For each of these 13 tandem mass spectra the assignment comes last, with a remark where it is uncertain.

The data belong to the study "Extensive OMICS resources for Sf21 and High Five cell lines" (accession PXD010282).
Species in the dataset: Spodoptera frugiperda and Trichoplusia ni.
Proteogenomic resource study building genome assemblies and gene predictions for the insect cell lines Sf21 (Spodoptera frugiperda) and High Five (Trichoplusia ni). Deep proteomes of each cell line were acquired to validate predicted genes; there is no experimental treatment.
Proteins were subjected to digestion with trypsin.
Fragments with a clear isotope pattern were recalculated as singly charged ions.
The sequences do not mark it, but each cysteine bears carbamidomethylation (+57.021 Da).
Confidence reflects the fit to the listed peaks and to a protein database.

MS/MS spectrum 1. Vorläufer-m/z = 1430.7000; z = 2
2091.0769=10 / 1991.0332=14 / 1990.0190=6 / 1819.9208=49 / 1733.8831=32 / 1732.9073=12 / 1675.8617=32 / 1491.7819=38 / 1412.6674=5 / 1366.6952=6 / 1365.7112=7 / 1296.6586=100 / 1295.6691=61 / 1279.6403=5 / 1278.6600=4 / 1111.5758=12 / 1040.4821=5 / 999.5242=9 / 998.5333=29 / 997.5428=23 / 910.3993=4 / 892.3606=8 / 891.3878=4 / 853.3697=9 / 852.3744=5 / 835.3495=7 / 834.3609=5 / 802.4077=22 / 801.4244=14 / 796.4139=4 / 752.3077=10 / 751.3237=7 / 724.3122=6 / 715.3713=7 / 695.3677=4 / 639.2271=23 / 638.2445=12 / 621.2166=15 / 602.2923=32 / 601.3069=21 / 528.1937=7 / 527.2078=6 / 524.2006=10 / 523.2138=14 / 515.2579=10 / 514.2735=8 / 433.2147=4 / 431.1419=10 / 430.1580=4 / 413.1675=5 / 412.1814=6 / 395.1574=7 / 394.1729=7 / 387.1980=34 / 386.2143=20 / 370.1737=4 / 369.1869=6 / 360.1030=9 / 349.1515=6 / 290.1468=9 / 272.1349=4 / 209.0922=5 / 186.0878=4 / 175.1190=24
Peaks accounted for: y1 (175.1190), internal AN (186.0878), b2-H2O (209.0922), y2-NH3 (272.1349), y3-NH3 (369.1869), y3 (386.2143), b4-H2O (394.1729), b4-NH3 (395.1574), b4 (412.1814), internal ANED (430.1580), y5 (514.2735), b5-H2O (523.2138), b5-NH3 (524.2006), internal PANED (527.2078), y6 (601.3069), b6-H2O (638.2445), b6-NH3 (639.2271), b7-H2O (751.3237), b7-NH3 (752.3077), y8 (801.4244), b8-H2O (852.3744), b8-NH3 (853.3697), y10 (997.5428), b10 (1040.4821), y11 (1111.5758), y13-NH3 (1278.6600), y13 (1295.6691), y28++ (1365.7112), y15 (1491.7819), y17 (1675.8617), y18 (1732.9073), y19 (1819.9208), y21 (1990.0190), y21 13C (1991.0332), y22 (2091.0769)
Likeliest peptide: EPANEDLTGLSGPSPVPSNPVSISGAPNR as its M+1 isotope (90%)
Elemental formula: C121H195N35O45
Backbone bonds with an ion: 16 of 28
Residues whose order the peaks leave open: P2-N4, E5-L7, G9-L10, P13-S14, P15-V16, P17-S18, P20-V21, S22-I23, G25-A26, P27-N28

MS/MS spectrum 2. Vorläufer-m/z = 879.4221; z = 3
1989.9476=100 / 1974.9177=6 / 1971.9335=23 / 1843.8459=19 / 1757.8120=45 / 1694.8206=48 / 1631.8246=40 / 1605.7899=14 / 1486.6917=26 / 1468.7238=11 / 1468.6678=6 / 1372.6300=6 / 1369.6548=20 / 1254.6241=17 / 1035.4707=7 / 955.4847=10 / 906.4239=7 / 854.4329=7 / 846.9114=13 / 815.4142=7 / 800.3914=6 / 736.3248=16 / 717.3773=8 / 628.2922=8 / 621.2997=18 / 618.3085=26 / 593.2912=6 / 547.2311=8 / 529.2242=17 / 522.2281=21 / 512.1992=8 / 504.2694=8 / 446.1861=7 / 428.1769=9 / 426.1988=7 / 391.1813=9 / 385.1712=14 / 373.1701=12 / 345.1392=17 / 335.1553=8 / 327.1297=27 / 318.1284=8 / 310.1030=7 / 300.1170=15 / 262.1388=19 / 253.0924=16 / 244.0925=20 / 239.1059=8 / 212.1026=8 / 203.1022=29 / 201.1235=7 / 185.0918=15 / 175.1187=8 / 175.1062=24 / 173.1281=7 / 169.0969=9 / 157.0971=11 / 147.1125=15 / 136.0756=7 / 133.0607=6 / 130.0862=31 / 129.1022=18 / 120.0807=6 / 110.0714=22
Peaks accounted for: imm. H (110.0714), y1-H2O (129.1022), y1-NH3 (130.0862), y1 (147.1125), internal PA (169.0969), internal TV-CO (173.1281), a2 (175.1062), b2-H2O (185.0918), internal TV (201.1235), b2 (203.1022), internal DQ (244.0925), internal DH (253.0924), y2 (262.1388), b3-H2O (300.1170), b3 (318.1284), internal TDQ-H2O (327.1297), internal TDQ (345.1392), y3-H2O (373.1701), internal PATD (385.1712), y3 (391.1813), b4-H2O (428.1769), b4 (446.1861), y4 (504.2694), internal PATDH (522.2281), b5-H2O (529.2242), b5 (547.2311), y5 (618.3085), internal PATDHV (621.2997), b6-H2O (628.2922), y6 (717.3773), y7 (854.4329), y8 (955.4847), y11 (1254.6241), y12 (1369.6548), y13 (1468.7238), y14 (1605.7899), y18-H2O (1971.9335), y18 (1989.9476)
Likeliest peptide: TTDQTVPATDHVDGLETHVNIEDK as its M+1 isotope (99%)
Elemental formula: C110H175N31O44
Backbone bonds with an ion: 17 of 23
Residues whose order the peaks leave open: P7-D10, G14-E16

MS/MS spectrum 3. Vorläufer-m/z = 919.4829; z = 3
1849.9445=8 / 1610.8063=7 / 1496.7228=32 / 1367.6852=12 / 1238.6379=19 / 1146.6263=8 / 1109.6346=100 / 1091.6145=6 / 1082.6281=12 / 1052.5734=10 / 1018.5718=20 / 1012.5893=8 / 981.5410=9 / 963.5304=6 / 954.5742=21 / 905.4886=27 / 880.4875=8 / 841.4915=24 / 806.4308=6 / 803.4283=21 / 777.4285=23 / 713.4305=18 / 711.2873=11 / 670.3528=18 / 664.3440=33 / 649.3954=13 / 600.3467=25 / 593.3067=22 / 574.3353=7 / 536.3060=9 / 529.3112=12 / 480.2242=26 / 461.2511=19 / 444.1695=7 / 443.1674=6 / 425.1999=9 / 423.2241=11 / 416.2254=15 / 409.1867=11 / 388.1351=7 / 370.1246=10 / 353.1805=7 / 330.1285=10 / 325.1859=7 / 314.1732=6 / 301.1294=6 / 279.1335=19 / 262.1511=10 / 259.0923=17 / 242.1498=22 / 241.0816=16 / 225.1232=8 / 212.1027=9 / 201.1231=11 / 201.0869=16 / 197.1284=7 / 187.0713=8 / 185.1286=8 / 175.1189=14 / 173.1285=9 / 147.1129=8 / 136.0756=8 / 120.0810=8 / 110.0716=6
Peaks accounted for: y1 (175.1189), b2 (201.0869), y2 (262.1511), internal AEL (314.1732), b3 (330.1285), internal EEE-H2O (370.1246), internal EEE (388.1351), y3 (409.1867), y4-CH4SO (416.2254), b4-H2O (425.1999), y4 (480.2242), y5-CH4SO (529.3112), y5 (593.3067), y6-CH4SO (600.3467), y6 (664.3440), b6 (670.3528), y7-CH4SO (713.4305), y7 (777.4285), y8-CH4SO (841.4915), b8 (880.4875), y8 (905.4886), y9-CH4SO (954.5742), b9-H2O (963.5304), b9 (981.5410), y9 (1018.5718), b10 (1052.5734), y10-CH4SO (1082.6281), y10 (1146.6263), b12 (1238.6379), b13 (1367.6852), b14 (1496.7228)
Likeliest peptide: EAELARPLTAGEEELQLQLALAM[Oxidation]SR as its M+1 isotope (99%)
Elemental formula: C117H199N33O41S
Backbone bonds with an ion: 19 of 24
Residues whose order the peaks leave open: E1-A2, L4-R6, P7-L8, G11-E12

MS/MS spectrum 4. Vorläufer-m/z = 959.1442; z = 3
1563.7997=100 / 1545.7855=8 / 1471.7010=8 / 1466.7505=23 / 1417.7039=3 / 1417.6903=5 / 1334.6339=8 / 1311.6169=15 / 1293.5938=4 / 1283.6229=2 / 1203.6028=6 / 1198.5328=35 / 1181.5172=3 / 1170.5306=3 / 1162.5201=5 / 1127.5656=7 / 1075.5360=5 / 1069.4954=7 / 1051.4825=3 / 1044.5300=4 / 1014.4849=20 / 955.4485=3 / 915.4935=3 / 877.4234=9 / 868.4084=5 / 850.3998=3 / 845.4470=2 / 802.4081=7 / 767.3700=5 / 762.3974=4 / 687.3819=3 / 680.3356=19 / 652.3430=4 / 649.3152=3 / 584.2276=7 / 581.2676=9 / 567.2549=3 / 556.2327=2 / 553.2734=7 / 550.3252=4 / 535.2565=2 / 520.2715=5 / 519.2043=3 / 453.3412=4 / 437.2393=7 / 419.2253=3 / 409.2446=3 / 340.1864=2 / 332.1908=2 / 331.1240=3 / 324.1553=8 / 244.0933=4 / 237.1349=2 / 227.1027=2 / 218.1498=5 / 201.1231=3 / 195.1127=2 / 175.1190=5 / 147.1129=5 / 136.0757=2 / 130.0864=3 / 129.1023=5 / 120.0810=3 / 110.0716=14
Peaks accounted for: imm. H (110.0716), y1-H2O (129.1023), y1-NH3 (130.0864), y1 (147.1129), internal PP (195.1127), b2 (201.1231), y2 (218.1498), internal PE (227.1027), internal HV (237.1349), internal DQ (244.0933), internal PPE (324.1553), internal SDQ (331.1240), y3 (332.1908), internal EIP (340.1864), y4 (419.2253), internal EIPP (437.2393), y5 (520.2715), internal PPELL (550.3252), a5 (553.2734), b5 (581.2676), y6 (649.3152), a6 (652.3430), b6 (680.3356), internal PPELLH (687.3819), y7 (762.3974), b7 (767.3700), b8-H2O (850.3998), b8 (868.4084), y8 (877.4234), b9 (955.4485), y9 (1014.4849), b10-H2O (1051.4825), b10 (1069.4954), y10 (1127.5656), a11 (1170.5306), b11-NH3 (1181.5172), b11 (1198.5328), a12 (1283.6229), b12 (1311.6169), y13 (1466.7505), y14-H2O (1545.7855), y14 (1563.7997)
Likeliest peptide: LSDQHVSTSNEIPPELLHDIETSNAK as its M+1 isotope (99%)
Elemental formula: C122H196N34O46
Backbone bonds with an ion: 20 of 25
Residues whose order the peaks leave open: L1-S2, D3-H5, P14-L16

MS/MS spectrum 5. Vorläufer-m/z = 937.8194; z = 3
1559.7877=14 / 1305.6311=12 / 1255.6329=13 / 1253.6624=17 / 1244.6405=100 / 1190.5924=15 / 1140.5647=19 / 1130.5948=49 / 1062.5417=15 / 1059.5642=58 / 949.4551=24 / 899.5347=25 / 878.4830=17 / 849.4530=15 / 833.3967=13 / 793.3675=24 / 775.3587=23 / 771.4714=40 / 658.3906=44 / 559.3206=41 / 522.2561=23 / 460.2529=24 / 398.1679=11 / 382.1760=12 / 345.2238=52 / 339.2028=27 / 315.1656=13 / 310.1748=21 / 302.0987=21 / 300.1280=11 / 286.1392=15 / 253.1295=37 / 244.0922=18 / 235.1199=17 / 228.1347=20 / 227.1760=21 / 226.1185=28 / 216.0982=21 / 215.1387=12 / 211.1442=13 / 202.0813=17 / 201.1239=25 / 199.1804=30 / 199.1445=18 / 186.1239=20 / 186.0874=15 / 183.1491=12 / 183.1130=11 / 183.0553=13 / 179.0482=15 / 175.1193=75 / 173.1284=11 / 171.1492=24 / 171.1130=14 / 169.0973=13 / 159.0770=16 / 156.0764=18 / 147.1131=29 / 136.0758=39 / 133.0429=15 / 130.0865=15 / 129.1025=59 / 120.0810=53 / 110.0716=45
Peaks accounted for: imm. C(cam) (133.0429), b2 (159.0770), y1 (175.1193), internal VDA (286.1392), internal ISN (315.1656), internal PQL (339.2028), y3 (345.2238), y4 (460.2529), y5 (559.3206), y6 (658.3906), y7 (771.4714), y8 (899.5347), y9 (1059.5642), y10 (1130.5948), b11 (1140.5647), y11 (1244.6405), b12 (1253.6624)
Likeliest peptide: GTDQSQGKPQLISNINACQLVVDAVR (99%)
Elemental formula: C117H199N37O41S
Precursor error: +0.7 ppm
Backbone bonds with an ion: 13 of 25
Specificity: one end was not made by the enzyme
Residues whose order the peaks leave open: G1-T2, D3-L11, S13-I15, A24-V25

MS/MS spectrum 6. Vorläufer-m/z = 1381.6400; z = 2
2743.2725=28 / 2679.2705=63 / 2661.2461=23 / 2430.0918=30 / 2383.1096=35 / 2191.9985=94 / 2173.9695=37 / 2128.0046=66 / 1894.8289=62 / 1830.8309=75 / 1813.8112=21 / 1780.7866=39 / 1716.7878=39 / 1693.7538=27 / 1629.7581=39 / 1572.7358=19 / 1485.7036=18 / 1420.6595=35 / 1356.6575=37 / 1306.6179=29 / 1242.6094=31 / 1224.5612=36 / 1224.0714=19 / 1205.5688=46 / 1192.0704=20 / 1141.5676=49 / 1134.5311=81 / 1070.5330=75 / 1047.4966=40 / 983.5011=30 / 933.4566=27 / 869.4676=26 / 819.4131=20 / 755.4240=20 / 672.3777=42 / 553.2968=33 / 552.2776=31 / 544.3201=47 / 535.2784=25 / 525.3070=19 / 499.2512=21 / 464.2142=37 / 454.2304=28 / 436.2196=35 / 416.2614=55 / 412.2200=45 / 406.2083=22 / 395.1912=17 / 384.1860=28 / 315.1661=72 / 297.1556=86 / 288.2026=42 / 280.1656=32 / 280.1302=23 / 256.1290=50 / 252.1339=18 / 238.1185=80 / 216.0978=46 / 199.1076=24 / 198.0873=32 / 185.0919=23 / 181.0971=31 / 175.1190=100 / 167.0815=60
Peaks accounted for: internal PS-H2O (167.0815), y1 (175.1190), internal PT-H2O (181.0971), internal PS (185.0919), b2-H2O (198.0873), internal PT (199.1076), b2 (216.0978), internal PSA-H2O (238.1185), internal PSA (256.1290), y2 (288.2026), b3-H2O (297.1556), b3 (315.1661), b4-NH3 (395.1912), b4 (412.2200), y3 (416.2614), internal PSAPT (454.2304), b5 (499.2512), y4 (544.3201), b6-H2O (552.2776), internal PSAPTV (553.2968), y5 (672.3777), y6 (819.4131), y7 (933.4566), y8-CH4SO (983.5011), y8 (1047.4966), y9-CH4SO (1070.5330), y9 (1134.5311), y10-CH4SO (1141.5676), y23-CH4SO++ (1192.0704), y10 (1205.5688), y23++ (1224.0714), y11 (1306.6179), y12-CH4SO (1356.6575), y12 (1420.6595), y13-CH4SO (1485.7036), y14-CH4SO (1572.7358), y15-CH4SO (1629.7581), y15 (1693.7538), y16-CH4SO (1716.7878), y16 (1780.7866), y17-CH4SO (1830.8309), y17 (1894.8289), y20-CH4SO (2128.0046), y20-H2O (2173.9695), y20 (2191.9985), y23-CH4SO (2383.1096), y23-NH3 (2430.0918)
Likeliest peptide: QSVPSAPTVNSGSENTASNNM[Oxidation]QQQIR as its M+1 isotope (99%)
Elemental formula: C109H181N37O45S
Backbone bonds with an ion: 20 of 25
Residues whose order the peaks leave open: Q1-S2, P7-V9, G12-E14

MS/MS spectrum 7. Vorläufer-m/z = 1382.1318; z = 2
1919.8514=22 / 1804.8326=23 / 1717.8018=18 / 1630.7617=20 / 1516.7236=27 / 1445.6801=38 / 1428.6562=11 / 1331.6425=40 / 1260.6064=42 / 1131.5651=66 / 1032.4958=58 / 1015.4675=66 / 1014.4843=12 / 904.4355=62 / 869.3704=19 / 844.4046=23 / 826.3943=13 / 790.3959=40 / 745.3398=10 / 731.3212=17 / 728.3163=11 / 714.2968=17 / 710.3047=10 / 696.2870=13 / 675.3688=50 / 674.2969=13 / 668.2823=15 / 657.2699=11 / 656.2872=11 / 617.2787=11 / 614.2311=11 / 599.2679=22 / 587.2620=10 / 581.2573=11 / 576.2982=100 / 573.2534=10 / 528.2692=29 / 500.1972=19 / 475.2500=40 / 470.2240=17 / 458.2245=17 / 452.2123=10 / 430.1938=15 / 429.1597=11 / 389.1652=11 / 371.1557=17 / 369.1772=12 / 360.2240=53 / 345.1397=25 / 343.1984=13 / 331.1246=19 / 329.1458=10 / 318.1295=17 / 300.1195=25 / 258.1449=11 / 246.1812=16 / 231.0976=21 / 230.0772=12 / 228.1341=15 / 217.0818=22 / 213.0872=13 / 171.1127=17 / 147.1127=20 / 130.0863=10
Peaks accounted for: y1-NH3 (130.0863), y1 (147.1127), b2 (171.1127), internal PD (213.0872), internal SE (217.0818), internal VQ (228.1341), internal ND (230.0772), internal ET (231.0976), y2 (246.1812), b3 (258.1449), internal SET-H2O (300.1195), internal SET (318.1295), internal NDV (329.1458), internal TDN (331.1246), y3-NH3 (343.1984), internal TEN (345.1397), y3 (360.2240), b4-H2O (369.1772), internal ASET (389.1652), internal NDVT (430.1938), y4-NH3 (458.2245), b5-H2O (470.2240), y4 (475.2500), y5 (576.2982), b6-H2O (599.2679), b6 (617.2787), y6 (675.3688), b7-NH3 (714.2968), b7 (731.3212), y7 (790.3959), y8 (904.4355), y9-H2O (1014.4843), y9-NH3 (1015.4675), y9 (1032.4958), y10 (1131.5651), y11 (1260.6064), y12 (1331.6425), y13-NH3 (1428.6562), y13 (1445.6801), y14 (1516.7236), y15 (1630.7617), y16 (1717.8018)
Likeliest peptide: VASETENPDTSNANAEVQNDVTDNVK as its M+2 isotope (99%)
Elemental formula: C110H177N33O50
Backbone bonds with an ion: 20 of 25
Residues whose order the peaks leave open: V1-A2, E4-E6, P8-T10

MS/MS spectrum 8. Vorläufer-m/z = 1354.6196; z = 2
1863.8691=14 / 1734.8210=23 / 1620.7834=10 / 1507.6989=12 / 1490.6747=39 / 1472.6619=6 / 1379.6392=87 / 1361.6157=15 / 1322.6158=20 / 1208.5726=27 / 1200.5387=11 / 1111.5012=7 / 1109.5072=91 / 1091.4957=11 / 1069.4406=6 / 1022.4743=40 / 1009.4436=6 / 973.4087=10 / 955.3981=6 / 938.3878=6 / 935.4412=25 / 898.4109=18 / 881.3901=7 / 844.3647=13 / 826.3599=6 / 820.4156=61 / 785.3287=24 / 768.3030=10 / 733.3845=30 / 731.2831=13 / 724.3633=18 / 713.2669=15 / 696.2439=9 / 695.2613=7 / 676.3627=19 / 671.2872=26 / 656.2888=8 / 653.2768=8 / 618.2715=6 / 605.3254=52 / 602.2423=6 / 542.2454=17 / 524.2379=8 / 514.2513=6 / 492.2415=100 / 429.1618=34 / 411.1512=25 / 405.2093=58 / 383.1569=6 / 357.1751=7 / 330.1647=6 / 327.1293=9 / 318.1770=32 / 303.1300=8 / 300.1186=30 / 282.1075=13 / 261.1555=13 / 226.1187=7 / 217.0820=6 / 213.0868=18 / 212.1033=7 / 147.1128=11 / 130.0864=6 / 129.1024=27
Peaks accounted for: y1-H2O (129.1024), y1-NH3 (130.0864), y1 (147.1128), internal NP (212.1033), internal PD (213.0868), internal SE (217.0820), y2 (261.1555), internal PDS-H2O (282.1075), internal PDS (300.1186), b3 (303.1300), y3 (318.1770), internal NPD (327.1293), internal SEL (330.1647), internal LEN (357.1751), b4-NH3 (383.1569), y4 (405.2093), internal PDSE (429.1618), y5 (492.2415), internal PDSEL (542.2454), b6 (602.2423), y6 (605.3254), internal PDSELE (671.2872), y7 (676.3627), b7-H2O (713.2669), b7 (731.2831), y8 (733.3845), y9 (820.4156), b8-H2O (826.3599), b8 (844.3647), y10 (935.4412), b9-H2O (955.3981), b9 (973.4087), y11 (1022.4743), b10-H2O (1069.4406), y12-H2O (1091.4957), y12 (1109.5072), b11 (1200.5387), y13 (1208.5726), y14 (1322.6158), y15 (1379.6392), y16-NH3 (1490.6747), y16 (1507.6989), y17 (1620.7834), y18 (1734.8210), y19 (1863.8691)
Likeliest peptide: TSNPDSELENLQGNVSSDSGALSSGNK as its M+1 isotope (99%)
Elemental formula: C107H175N33O49
Backbone bonds with an ion: 22 of 26
Residues whose order the peaks leave open: T1-N3, P4-S6

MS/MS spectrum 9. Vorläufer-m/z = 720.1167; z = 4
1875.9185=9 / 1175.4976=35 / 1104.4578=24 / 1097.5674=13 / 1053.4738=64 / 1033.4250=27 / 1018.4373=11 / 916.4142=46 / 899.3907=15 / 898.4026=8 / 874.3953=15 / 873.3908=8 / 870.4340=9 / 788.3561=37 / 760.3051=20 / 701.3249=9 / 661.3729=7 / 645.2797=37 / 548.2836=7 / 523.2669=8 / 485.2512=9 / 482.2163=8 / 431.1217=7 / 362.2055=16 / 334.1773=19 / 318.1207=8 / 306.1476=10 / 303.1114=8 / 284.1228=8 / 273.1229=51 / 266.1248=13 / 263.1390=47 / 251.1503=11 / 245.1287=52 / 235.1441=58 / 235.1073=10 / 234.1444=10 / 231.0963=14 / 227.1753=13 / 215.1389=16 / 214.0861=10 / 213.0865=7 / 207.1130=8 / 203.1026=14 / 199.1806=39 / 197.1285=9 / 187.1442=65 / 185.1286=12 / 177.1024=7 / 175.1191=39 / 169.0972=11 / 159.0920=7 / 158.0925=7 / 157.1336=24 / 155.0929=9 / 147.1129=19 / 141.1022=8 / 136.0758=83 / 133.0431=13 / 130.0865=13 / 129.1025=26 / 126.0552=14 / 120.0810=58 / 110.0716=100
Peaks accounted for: imm. H (110.0716), imm. F (120.0810), y1-H2O (129.1025), y1-NH3 (130.0865), imm. C(cam) (133.0431), y1 (147.1129), imm. W (159.0920), a2 (199.1806), b2 (227.1753), y7 (870.4340), y9 (1097.5674), y16 (1875.9185)
Likeliest peptide: LITEAGFTPAPAHCALEARPPVEWDK as its M+1 isotope (60%)

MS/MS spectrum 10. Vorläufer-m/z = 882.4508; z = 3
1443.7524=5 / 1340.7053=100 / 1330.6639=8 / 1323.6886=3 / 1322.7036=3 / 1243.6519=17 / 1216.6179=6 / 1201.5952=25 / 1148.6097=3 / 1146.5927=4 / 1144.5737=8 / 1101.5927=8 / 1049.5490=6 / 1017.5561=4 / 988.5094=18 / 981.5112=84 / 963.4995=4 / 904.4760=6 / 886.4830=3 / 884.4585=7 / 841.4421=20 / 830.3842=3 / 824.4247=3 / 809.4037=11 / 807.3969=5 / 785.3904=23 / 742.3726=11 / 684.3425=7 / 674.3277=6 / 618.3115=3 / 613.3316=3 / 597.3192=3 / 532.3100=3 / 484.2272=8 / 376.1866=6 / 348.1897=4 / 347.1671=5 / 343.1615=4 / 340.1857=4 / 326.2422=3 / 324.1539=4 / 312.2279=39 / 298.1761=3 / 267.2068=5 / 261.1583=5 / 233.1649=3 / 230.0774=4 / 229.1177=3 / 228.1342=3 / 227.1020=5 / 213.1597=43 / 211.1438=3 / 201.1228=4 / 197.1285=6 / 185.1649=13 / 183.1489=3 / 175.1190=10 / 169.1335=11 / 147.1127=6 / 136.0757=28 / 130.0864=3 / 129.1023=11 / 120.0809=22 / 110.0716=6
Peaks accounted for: imm. H (110.0716), b3-H2O++ (120.0809), imm. Y (136.0757), internal PV-CO (169.1335), y1 (175.1190), internal PV (197.1285), internal VT (201.1228), internal NL (228.1342), internal EV (229.1177), internal DN (230.0774), internal FL-CO (233.1649), internal FL (261.1583), internal PVT (298.1761), internal LDN (343.1615), y3 (347.1671), internal EVF (376.1866), y4 (484.2272), b6 (613.3316), y6 (684.3425), b7 (742.3726), y7 (785.3904), b8 (841.4421), y8 (884.4585), y9-H2O (963.4995), y9 (981.5112), b9 (988.5094), b10 (1101.5927), y10 (1144.5737), y11 (1201.5952), b11 (1216.6179), b12 (1330.6639), b13 (1443.7524)
Likeliest peptide: KGADQLEVFLDNLGYPVTSIHGDR as its M+1 isotope (99%)
Elemental formula: C117H182N32O38
Backbone bonds with an ion: 16 of 23
Residues whose order the peaks leave open: K1-L6, S19-I20, G22-D23

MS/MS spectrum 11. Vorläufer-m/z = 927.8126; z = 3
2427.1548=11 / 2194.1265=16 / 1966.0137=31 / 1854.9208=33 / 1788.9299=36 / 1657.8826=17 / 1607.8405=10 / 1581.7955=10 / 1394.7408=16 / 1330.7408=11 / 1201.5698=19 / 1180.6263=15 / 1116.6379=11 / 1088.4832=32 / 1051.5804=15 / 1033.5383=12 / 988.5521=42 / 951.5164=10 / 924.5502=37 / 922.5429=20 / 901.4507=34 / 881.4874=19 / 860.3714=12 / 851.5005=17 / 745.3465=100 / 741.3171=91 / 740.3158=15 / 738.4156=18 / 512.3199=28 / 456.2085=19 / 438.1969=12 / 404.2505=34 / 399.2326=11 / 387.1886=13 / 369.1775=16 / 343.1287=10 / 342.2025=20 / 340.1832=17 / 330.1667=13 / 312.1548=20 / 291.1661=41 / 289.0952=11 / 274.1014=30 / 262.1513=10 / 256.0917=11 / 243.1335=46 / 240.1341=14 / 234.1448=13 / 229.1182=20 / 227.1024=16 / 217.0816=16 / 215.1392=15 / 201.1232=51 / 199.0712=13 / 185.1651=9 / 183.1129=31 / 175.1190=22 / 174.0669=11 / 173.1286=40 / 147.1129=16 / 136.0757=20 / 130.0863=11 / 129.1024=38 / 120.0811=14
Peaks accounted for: y1-H2O (129.1024), y1-NH3 (130.0863), imm. Y (136.0757), y1 (147.1129), a2 (173.1286), b2-H2O (183.1129), b2 (201.1232), y2 (234.1448), internal SEG-H2O (256.0917), internal SEG (274.1014), y3 (291.1661), b3-H2O (312.1548), b3 (330.1667), internal LEV (342.2025), b4-H2O (369.1775), b4 (387.1886), y4 (404.2505), b5-H2O (456.2085), y9-CH4SO (924.5502), y9 (988.5521), y10 (1116.6379), y12-CH4SO (1330.7408), y12 (1394.7408), y15 (1607.8405), y16-CH4SO (1657.8826), y17-CH4SO (1788.9299), y18 (1966.0137), y20 (2194.1265)
Likeliest peptide: LSEGSLEVIMNGGVYDKPIM[Oxidation]QVLGSK as its M+1 isotope (98%)
Elemental formula: C121H202N30O40S2
Backbone bonds with an ion: 13 of 25
Residues whose order the peaks leave open: L1-S2, S5-L6, E7-V8, I9-N11, G12-V14, Y15-D16, P18-V22

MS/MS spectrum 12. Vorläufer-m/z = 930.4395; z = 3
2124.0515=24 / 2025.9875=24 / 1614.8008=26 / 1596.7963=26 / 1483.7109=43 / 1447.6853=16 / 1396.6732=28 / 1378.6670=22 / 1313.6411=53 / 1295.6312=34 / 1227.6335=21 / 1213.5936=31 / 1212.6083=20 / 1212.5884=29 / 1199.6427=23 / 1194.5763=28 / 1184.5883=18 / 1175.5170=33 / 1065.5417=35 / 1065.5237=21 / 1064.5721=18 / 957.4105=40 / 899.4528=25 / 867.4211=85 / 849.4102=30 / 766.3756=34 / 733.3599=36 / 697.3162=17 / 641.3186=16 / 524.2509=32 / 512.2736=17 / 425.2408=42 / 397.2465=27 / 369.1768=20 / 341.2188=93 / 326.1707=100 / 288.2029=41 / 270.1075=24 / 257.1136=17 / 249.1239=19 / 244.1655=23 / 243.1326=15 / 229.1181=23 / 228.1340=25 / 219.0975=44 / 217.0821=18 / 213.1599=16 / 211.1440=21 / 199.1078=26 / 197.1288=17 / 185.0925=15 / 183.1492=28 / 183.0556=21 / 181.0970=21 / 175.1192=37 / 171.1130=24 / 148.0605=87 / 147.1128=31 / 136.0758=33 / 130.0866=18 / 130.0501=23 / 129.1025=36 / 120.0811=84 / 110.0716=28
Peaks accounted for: imm. H (110.0716), imm. F (120.0811), y1-H2O (130.0501), y1 (148.0605), y2 (219.0975), internal PID (326.1707), internal PIDV (425.2408), internal PIDVS (512.2736), b4 (524.2509), internal PIDVSE (641.3186), b6 (766.3756), b7-H2O (849.4102), b7 (867.4211), b9 (1065.5237), y11 (1175.5170), a10 (1184.5883), b10-H2O (1194.5763), b10 (1212.5884), b10 13C (1213.5936), b11-H2O (1295.6312), b11 (1313.6411), b12-H2O (1396.6732), b13-H2O (1483.7109), b14-H2O (1596.7963), b14 (1614.8008)
Likeliest peptide: KHEELETPTFTTSIPIDVSENSN[Deamidated]AE (50%); alternatively KHEELETPTFTTSIPIDVSEN[Deamidated]SNAE (40%)

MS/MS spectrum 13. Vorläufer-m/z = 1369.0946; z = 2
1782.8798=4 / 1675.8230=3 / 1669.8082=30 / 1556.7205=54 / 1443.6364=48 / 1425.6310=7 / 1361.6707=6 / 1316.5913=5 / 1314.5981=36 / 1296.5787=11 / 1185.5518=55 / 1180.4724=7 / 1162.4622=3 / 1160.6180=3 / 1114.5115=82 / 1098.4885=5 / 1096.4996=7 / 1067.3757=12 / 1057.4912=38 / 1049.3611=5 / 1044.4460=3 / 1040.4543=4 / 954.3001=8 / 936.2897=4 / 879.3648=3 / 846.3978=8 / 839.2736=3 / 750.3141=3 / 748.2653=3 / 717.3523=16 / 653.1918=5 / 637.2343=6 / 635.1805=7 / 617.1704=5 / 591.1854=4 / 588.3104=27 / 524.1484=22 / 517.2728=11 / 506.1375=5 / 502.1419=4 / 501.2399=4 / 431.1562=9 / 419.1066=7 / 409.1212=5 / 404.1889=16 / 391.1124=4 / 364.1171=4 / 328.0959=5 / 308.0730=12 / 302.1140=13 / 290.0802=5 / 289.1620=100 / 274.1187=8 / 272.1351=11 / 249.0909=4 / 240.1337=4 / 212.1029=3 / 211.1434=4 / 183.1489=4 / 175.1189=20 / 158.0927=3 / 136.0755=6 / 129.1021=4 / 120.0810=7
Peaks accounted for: y1-NH3 (158.0927), y1 (175.1189), internal PN (212.1029), internal M[Oxidation]T (249.0909), y2-NH3 (272.1351), a2 (274.1187), y2 (289.1620), internal EC (290.0802), b2 (302.1140), internal CM[Oxidation] (308.0730), internal M[Oxidation]TD (364.1171), internal CM[Oxidation]T-H2O (391.1124), y3 (404.1889), internal CM[Oxidation]T (409.1212), b3 (431.1562), y4 (517.2728), internal CM[Oxidation]TD (524.1484), y5 (588.3104), b4 (591.1854), y6 (717.3523), b6 (839.2736), y7 (846.3978), b7-H2O (936.2897), b7 (954.3001), b8-H2O (1049.3611), y9 (1057.4912), b8 (1067.3757), y10-H2O (1096.4996), y10 (1114.5115), b9-H2O (1162.4622), b9 (1180.4724), y11 (1185.5518), y12-H2O (1296.5787), y12 (1314.5981), y13-H2O (1425.6310), y13 (1443.6364), y14 (1556.7205), y15 (1669.8082), y16 (1782.8798)
Likeliest peptide: DWECM[Oxidation]TDLLLEEAGPNEEALDNR as its M+1 isotope (99%)
Elemental formula: C113H174N30O45S2
Backbone bonds with an ion: 19 of 22
Residues whose order the peaks leave open: D1-W2, M5-T6, P15-N16